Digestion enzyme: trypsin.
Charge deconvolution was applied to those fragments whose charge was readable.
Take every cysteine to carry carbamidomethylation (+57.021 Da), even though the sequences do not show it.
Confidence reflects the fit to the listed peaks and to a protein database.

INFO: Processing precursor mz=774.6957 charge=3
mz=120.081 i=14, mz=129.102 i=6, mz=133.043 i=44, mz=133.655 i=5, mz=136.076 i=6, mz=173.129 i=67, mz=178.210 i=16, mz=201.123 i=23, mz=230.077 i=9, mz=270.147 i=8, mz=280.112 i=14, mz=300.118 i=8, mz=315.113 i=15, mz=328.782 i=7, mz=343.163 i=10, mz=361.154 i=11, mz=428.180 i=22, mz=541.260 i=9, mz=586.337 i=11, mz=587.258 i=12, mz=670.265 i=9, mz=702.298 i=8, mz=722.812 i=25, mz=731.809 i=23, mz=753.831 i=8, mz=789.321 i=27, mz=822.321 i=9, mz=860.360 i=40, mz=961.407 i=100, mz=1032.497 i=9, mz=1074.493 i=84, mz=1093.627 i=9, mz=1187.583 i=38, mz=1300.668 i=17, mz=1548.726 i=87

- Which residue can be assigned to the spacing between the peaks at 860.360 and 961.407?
  That is a gap of 101.047, so it matches threonine (T) (residue mass 101.048).

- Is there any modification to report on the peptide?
  No, there is none to report.

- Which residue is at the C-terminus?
  The residue is lysine (K).

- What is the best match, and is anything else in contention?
  SLCFSPDSQLLLTASDDGHMK
Reliability: near certain, 99%

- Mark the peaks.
  120.081 immonium F, 129.102 y1-18, 133.043 immonium C(cam), 173.129 a2, 201.123 b2, 300.118 internal SPD, 361.154 b3, 428.180 internal PDSQ, 541.260 internal PDSQL, 587.258 y5, 702.298 y6, 789.321 y7, 860.360 y8, 961.407 y9, 1074.493 y10, 1187.583 y11, 1300.668 y12

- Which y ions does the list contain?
  y5, y6, y7, y8, y9, y10, y11 and y12.